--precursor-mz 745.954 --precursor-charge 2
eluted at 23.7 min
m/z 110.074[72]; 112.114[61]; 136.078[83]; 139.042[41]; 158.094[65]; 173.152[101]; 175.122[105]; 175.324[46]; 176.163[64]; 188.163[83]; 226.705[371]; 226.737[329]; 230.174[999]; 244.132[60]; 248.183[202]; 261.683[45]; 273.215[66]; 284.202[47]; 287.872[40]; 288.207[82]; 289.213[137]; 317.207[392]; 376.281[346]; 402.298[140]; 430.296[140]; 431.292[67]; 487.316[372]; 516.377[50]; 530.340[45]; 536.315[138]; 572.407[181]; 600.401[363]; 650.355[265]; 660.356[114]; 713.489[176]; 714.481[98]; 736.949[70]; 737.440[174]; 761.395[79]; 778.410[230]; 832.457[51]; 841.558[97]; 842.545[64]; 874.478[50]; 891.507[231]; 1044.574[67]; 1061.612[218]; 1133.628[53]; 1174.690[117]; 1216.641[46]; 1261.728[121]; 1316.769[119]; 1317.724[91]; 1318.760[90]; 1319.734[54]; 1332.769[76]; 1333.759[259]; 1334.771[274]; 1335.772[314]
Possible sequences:
- [+229.1629]-SIGILQNC[+57.0215]K[+229.1629] (99%)
Modified residues: a TMT 6/10/11-plex tag on the N-terminus, carbamidomethylation on C8 and a TMT 6/10/11-plex tag on K9
Calculated monoisotopic mass: 1489.8692 Da
Bond coverage: 8 of 8
Neutral mass: 1489.893 Da
Residues whose order the peaks leave open: none
Annotation: 230.174 = tag ion | 284.202 = internal IGI | 289.213 = a1 | 317.207 = b1 | 376.281 = y1 | 402.298 = a2 | 430.296 = b2 | 431.292 = b2 13C | 487.316 = b3 | 536.315 = y2 | 572.407 = a4 | 600.401 = b4 | 650.355 = y3 | 713.489 = b5 | 714.481 = b5 13C | 736.949 = precursor-H2O++ | 737.440 = precursor-NH3++ | 761.395 = y4-NH3 | 874.478 = y5-NH3 | 891.507 = y5 | 1061.612 = y7 | 1174.690 = y8

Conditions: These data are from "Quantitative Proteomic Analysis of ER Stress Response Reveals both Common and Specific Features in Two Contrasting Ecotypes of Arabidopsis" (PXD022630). Organism of origin: Arabidopsis thaliana. Whole 9-day-old seedlings treated 12 h with 5 µg/mL tunicamycin or untreated; urea lysis, TCA precipitation, trypsin digestion, TMT labelling, high-pH reverse-phase fractionation, nanoLC-MS/MS on Q Exactive Plus. Protein digestion was performed with trypsin. Fragmentation method: HCD.